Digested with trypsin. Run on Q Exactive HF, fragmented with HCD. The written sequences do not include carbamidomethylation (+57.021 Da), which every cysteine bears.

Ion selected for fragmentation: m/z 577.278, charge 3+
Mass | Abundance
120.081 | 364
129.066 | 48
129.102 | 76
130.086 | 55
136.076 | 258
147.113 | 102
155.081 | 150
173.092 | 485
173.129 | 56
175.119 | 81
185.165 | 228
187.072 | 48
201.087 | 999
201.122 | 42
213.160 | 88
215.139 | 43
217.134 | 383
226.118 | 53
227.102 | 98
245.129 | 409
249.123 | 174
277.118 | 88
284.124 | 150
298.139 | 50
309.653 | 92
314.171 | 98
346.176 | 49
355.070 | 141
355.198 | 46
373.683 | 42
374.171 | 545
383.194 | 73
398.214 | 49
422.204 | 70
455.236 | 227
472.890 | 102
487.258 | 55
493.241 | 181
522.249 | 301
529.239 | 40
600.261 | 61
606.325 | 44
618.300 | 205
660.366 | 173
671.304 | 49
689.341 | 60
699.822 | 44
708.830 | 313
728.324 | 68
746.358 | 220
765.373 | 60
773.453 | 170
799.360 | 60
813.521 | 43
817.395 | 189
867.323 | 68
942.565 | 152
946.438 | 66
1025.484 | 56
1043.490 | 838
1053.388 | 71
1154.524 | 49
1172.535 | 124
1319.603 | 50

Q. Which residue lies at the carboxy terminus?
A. That is lysine (K).

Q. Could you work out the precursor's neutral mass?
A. The value is 1728.812 Da, the product of (m/z − 1.00728) and 3.

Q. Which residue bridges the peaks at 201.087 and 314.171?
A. A difference of 113.084 is observed; it matches leucine or isoleucine (L/I), residue mass 113.084.

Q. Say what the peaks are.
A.
201.09  b2
1043.49  y11
374.17  int. PFE
173.09  a2
245.13  int. PF
217.13  int. PF-CO
120.08  immonium F
708.83  y14++
522.25  y11++
136.08  immonium Y
455.24  y5
746.36  y8
618.30  y6
817.40  y9
249.12  int. FE-CO
1172.54  y12
472.89  y14+++
147.11  y1
227.10  int. EP
314.17  b3
309.65  y6++
277.12  int. FE
129.10  y1-H2O
946.44  y10
689.34  y7
765.37  y15++
1025.48  y11-H2O
487.26  int. ELPF
130.09  y1-NH3
298.14  int. PEA
1319.60  y13
398.21  y4
671.30  int. PFEPEA
1154.52  y12-H2O
129.07  int. AG
699.82  y14-H2O++
373.68  y8++

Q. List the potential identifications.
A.
* AELPFEPEAGAYGGGHK, 99%